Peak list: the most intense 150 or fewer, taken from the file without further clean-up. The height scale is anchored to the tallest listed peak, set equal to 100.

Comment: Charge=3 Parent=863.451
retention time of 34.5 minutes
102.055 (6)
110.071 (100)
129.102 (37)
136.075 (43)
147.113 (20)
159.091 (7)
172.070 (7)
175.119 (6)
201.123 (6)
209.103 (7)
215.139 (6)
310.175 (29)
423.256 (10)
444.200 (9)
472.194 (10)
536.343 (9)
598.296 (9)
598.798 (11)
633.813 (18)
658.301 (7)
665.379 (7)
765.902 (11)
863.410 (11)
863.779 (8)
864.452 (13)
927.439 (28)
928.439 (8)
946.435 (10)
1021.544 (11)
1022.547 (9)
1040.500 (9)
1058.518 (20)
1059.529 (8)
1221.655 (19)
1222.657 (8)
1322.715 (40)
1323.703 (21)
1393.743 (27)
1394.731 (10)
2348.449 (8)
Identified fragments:
102.055 → Imm-E
110.071 → Imm-H
129.102 → y1-H2O
136.075 → Imm-Y
147.113 → y1
172.070 → b2
201.123 → internal VT
209.103 → internal HA
215.139 → internal TI
310.175 → y2
423.256 → y3
444.200 → a4
472.194 → b4
536.343 → y4
598.296 → b11++
598.798 → b11++ isotope
633.813 → b12++
658.301 → b6
665.379 → y5
765.902 → y13++
927.439 → b9-H2O
928.439 → b9-H2O isotope
1021.544 → y8
1022.547 → y8 isotope
1040.500 → b10-H2O
1058.518 → b10
1059.529 → b10 isotope
1221.655 → y10
1222.657 → y10 isotope
1322.715 → y11
1393.743 → y12
Proposed peptide: GNYHSVSVTIHATSIEQVEILYK - very high, 99%
Elemental formula: C116H182N30O37
Calculated monoisotopic mass: 2587.3282 Da
Share of listed intensity explained: 85%
Backbone bonds with an ion: 13 of 22
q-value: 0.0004
Protein match: UPF0250 protein VC_0945 (VC_0945, Q9KTF7)
Location: 58-80
Protein's organism: Vibrio cholerae
Measured neutral mass: 2587.331 Da

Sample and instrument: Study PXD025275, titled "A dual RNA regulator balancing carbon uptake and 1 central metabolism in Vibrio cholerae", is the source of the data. Organism: Vibrio cholerae O1 biovar El Tor str. N16961. Recorded for this sample: material: cell lysate immunoprecipitate; genotype: wild type with empty vector control; treatment: anti-FLAG pull-down; medium: LB; time: mid-log phase. Digestion enzyme: trypsin. Recorded with HCD fragmentation (instrument: Q Exactive Plus).